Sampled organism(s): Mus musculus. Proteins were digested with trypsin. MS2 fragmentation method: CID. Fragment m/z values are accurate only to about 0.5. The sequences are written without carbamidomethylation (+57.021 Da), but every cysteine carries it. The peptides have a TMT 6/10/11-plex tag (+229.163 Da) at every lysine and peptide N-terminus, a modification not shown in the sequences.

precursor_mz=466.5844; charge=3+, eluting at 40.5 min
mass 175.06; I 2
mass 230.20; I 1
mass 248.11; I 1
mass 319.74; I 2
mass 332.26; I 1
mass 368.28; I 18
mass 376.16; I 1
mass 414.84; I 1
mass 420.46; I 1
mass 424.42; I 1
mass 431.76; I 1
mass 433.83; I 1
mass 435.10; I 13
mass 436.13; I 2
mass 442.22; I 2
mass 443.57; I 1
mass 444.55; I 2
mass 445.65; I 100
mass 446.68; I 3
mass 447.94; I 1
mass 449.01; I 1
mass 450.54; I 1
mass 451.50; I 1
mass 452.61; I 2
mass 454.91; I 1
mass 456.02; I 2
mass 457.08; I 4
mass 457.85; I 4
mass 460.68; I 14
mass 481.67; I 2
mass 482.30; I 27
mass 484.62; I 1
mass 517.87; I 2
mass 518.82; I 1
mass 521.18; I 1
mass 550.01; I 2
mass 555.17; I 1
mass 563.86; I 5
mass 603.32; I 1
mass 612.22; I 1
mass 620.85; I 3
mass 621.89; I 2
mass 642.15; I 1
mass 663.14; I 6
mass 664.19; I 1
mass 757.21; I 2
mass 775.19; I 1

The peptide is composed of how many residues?
It contains 9 residues.

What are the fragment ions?
y_3 +YPR (435.10), y_5 +LD (663.14), b_4^2+ (368.28), b_6^2+ +LD (482.30), b_7^2+ +Y (563.86), b_2-NH3 (456.02), parent-H2O^3+ (460.68), y_3 isotope (436.13), y_5 isotope (664.19)

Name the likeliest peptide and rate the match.
SRFDLDYPR, 0.95

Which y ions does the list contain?
y3 and y5.

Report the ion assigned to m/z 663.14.
The ion at m/z 663.14 is y_5, corresponding to the last 5 residues (LDYPR), charge 1+.